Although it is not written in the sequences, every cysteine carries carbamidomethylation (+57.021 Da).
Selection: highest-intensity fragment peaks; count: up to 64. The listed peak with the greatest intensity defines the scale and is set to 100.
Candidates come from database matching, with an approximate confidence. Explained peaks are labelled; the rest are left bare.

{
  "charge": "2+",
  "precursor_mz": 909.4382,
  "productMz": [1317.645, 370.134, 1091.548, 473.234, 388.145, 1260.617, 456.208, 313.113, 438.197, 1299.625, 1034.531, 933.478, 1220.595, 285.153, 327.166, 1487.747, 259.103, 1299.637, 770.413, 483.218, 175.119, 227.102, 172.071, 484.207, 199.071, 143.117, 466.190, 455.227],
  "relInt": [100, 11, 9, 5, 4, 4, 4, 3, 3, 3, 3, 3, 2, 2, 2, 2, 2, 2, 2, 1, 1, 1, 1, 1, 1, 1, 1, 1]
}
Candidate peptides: no confident match

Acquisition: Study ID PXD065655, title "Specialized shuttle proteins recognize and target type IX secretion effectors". Species sampled: Flavobacterium johnsoniae. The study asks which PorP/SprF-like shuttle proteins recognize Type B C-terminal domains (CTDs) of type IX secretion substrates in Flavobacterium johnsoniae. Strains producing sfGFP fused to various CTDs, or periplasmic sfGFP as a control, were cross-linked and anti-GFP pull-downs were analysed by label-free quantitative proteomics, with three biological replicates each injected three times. Sample conditions: strain: CJ1827 (streptomycin-resistant derivative of ATCC 17061); material: cell lysate; medium: Casitone Yeast Extract (CYE); extract: anti-GFP co-immunoprecipitation after DSSO cross-linking. Proteins were subjected to digestion with trypsin. MS/MS acquired on Q Exactive Plus. The software merged each recognised isotope cluster into one peak at charge 1.